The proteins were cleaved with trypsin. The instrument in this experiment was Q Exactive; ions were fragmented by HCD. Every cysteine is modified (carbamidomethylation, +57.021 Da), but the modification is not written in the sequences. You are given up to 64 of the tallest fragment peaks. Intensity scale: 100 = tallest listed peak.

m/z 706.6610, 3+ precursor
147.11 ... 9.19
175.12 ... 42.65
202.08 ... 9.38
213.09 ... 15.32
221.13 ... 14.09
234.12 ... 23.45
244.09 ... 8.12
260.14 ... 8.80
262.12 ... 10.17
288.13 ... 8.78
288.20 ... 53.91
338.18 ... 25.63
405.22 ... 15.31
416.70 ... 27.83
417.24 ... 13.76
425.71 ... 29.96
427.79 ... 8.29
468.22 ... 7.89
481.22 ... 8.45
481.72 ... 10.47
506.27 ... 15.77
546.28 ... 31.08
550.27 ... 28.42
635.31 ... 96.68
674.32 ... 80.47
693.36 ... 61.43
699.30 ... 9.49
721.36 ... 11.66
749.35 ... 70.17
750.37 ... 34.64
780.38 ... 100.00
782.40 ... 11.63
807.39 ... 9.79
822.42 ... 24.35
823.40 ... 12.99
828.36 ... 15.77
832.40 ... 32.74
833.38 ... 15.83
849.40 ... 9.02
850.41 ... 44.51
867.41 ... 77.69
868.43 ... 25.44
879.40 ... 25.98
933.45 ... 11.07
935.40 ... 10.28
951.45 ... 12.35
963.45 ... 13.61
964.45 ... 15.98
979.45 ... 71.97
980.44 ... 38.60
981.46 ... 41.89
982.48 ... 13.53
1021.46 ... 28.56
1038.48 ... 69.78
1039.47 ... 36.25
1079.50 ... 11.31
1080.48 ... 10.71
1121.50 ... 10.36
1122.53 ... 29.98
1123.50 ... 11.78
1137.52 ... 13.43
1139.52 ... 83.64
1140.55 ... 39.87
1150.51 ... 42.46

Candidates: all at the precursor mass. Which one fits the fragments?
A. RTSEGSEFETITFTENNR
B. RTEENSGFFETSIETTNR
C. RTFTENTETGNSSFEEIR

RTFTENTETGNSSFEEIR, choice C. Matched b and y ions by option: 2 for A, 2 for B and 19 for C.

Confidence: 0.99
Fragment ions:
175.12 → y1
202.08 → int NS
244.09 → int EN
288.20 → y2
338.18 → y5-H2O 2+
405.22 → b3
416.70 → b7-H2O 2+
417.24 → y3
425.71 → b7 2+
481.22 → b8-H2O 2+
481.72 → b8-NH3 2+
506.27 → b4
546.28 → y4
635.31 → b5
693.36 → y5
749.35 → b6
780.38 → y6
832.40 → b7-H2O
833.38 → b7-NH3
849.40 → y7-H2O
850.41 → b7
867.41 → y7
951.45 → a8
963.45 → y8-H2O
964.45 → y8-NH3
979.45 → b8
981.46 → y8
1021.46 → y9-NH3
1038.48 → y9
1080.48 → b9
1121.50 → y10-H2O
1137.52 → b10
1139.52 → y10